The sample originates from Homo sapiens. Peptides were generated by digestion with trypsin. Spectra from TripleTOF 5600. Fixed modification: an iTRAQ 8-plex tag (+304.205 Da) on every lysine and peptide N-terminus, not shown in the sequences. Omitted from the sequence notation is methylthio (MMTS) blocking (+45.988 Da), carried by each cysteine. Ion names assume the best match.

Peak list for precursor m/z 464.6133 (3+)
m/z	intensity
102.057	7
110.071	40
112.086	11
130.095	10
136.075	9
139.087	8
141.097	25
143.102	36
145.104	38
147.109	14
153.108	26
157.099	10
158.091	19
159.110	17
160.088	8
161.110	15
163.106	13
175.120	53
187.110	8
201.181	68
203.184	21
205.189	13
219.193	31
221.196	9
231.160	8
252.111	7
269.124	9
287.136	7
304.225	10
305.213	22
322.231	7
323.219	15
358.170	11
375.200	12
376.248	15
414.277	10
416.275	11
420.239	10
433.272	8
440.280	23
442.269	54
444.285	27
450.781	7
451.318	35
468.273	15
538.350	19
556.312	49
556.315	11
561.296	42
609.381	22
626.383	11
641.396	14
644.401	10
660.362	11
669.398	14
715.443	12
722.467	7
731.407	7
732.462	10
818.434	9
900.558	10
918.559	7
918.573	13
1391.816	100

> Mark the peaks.
y1	175.120
y3	375.200
y5	561.296
y6	660.362
y7	731.407
y8	818.434
b1++	231.160
b4	732.462
b5++	416.275
b6	918.573
y1-NH3	158.091
y2-NH3	287.136
y3-NH3	358.170
b3-NH3	644.401
b4-NH3	715.443
b6-H2O	900.558
b6-H2O++	450.781
R-NH3 immonium	112.086
tag ion	305.213

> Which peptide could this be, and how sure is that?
{"RISAVSVAER": "99%"}

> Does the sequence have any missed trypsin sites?
Number missed: 1, directly after R1.

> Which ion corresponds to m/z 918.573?
The peak at m/z 918.573 is the ion b6, which here means the first 6 residues (RISAVS), charge 1+.

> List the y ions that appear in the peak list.
y1, y3, y5, y6, y7 and y8.